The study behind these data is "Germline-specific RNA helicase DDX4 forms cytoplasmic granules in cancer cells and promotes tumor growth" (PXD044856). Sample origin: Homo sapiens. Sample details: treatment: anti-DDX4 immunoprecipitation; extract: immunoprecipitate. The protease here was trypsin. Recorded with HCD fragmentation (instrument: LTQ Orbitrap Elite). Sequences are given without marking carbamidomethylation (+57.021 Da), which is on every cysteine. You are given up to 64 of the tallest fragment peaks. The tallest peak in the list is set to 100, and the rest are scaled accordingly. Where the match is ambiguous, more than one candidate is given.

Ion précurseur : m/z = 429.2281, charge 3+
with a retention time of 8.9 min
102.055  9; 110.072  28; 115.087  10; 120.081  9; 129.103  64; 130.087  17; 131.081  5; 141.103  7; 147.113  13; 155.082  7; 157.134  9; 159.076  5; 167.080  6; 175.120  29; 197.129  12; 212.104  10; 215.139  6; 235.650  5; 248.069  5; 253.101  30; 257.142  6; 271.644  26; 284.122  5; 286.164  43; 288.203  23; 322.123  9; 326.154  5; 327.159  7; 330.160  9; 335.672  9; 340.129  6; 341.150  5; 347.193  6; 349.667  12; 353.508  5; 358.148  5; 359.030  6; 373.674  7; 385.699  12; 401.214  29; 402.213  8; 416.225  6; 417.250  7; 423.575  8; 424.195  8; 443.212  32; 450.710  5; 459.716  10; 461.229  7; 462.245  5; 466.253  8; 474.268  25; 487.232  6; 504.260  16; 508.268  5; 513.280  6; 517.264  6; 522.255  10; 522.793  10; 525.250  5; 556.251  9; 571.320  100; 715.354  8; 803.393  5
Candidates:
- KKSCPNPGEIR [99%]
Modifications: only the fixed ones
Monoisotopic mass: 1284.6609 Da
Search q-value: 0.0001
From protein: Complement decay-accelerating factor (CD55, P08174)
Residues: 160-170
Observed mass: 1284.662 Da
Stretches of unproven order: S3-C4, P5-N6
Fragment matches:
102.055  9 imm. E; 110.072  28 ?; 115.087  10 ?; 120.081  9 ?; 129.103  64 b2^2; 130.087  17 ?; 131.081  5 ?; 141.103  7 ?; 147.113  13 ?; 155.082  7 ?; 157.134  9 ?; 159.076  5 ?; 167.080  6 ?; 175.120  29 y1; 197.129  12 ?; 212.104  10 ?; 215.139  6 ?; 235.650  5 ?; 248.069  5 ?; 253.101  30 ?; 257.142  6 ?; 271.644  26 ?; 284.122  5 int(PGE); 286.164  43 y5^2; 288.203  23 y2; 322.123  9 ?; 326.154  5 ?; 327.159  7 ?; 330.160  9 ?; 335.672  9 ?; 340.129  6 ?; 341.150  5 ?; 347.193  6 ?; 349.667  12 b6-17^2; 353.508  5 ?; 358.148  5 ?; 359.030  6 ?; 373.674  7 ?; 385.699  12 ?; 401.214  29 ?; 402.213  8 ?; 416.225  6 ?; 417.250  7 y3; 423.575  8 ?; 424.195  8 ?; 443.212  32 ?; 450.710  5 ?; 459.716  10 ?; 461.229  7 ?; 462.245  5 ?; 466.253  8 ?; 474.268  25 y4; 487.232  6 b4-17; 504.260  16 b4; 508.268  5 ?; 513.280  6 ?; 517.264  6 ?; 522.255  10 ?; 522.793  10 ?; 525.250  5 ?; 556.251  9 ?; 571.320  100 y5; 715.354  8 b6; 803.393  5 ?